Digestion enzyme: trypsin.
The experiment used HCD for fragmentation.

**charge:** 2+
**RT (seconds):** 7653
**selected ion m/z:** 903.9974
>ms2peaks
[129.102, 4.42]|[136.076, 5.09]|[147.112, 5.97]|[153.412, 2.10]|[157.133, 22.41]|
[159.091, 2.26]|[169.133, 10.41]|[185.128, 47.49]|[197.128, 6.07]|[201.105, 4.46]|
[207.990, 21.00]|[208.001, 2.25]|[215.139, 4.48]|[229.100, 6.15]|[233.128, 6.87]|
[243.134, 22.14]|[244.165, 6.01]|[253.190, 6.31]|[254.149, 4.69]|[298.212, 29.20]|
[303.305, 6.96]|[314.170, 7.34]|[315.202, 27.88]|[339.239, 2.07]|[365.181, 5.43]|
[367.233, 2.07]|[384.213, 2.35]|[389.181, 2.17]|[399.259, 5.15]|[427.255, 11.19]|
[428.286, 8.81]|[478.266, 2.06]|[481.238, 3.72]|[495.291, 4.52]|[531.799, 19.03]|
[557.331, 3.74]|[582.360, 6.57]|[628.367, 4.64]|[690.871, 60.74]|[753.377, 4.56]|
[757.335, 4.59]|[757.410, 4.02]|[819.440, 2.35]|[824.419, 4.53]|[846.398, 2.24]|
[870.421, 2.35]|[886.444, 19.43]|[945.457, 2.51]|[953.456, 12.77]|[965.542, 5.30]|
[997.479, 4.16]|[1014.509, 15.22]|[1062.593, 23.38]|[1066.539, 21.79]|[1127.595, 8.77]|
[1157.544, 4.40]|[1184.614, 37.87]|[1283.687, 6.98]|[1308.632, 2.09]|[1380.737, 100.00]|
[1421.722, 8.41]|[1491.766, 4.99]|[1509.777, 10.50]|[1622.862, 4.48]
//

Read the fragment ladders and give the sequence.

Precursor m/z 903.9974 at 2+ works out to 1805.980 Da neutral mass.

y series, C-terminal end first, starting from the mass of water plus a proton (19.018):
y1 147.112: +128.094 = K
y3 315.202: +168.090 = a gap that may be A + P (this step gives no order)
y4 428.286: +113.084 = L/I
y5 557.331: +129.045 = E
y6 628.367: +71.036 = A
y7 757.410: +129.043 = E
y8 886.444: +129.034 = E
y9 1014.509: +128.065 = Q
y10 1127.595: +113.086 = L/I
y11 1184.614: +57.019 = G
y12 1283.687: +99.073 = V
y13 1380.737: +97.050 = P
y14 1509.777: +129.040 = E
y15 1622.862: +113.085 = L/I
MH+ exceeds the last y ion by 184.13, corresponding to a gap that may be A + L/I (this step gives no order)

b series, read from the N-terminus, starting from a proton (1.007):
b2 185.128: +184.121 = a gap that may be A + L/I (this step gives no order)
b3 298.212: +113.084 = L/I
b4 427.255: +129.043 = E

Together the steps give {184.121}LEPVGLQEEAEL{168.090}K, with each open stretch written as its mass. L = Leu or Ile.

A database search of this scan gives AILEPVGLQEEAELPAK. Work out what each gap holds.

184.121: AI, 184.121 by calculation
168.090: PA, 168.090 by calculation
Total: 1805.977 Da calculated, 1805.980 Da from the precursor.

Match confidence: 99%
Fragment assignments: 1380.74: y(13), 690.87: y(13)++, 185.13: b(2), 1184.61: y(11), 298.21: b(3), 315.20: y(3), 157.13: a(2), 243.13: LE internal, 886.44: y(8), 1014.51: y(9), 427.26: b(4), 1509.78: y(14), 169.13: PV-CO internal, 428.29: y(4), 1127.60: y(10), 314.17: AEL internal, 1283.69: y(12), 197.13: PV internal, 147.11: y(1), 399.26: a(4), 1491.77: y(14)-H2O, 254.15: PVG internal, 628.37: y(6), 495.29: PVGLQ internal, 215.14: LE-CO internal, 1622.86: y(15), 129.10: y(1)-H2O, 997.48: y(9)-NH3, 757.41: y(7), 557.33: y(5), 367.23: PVGL internal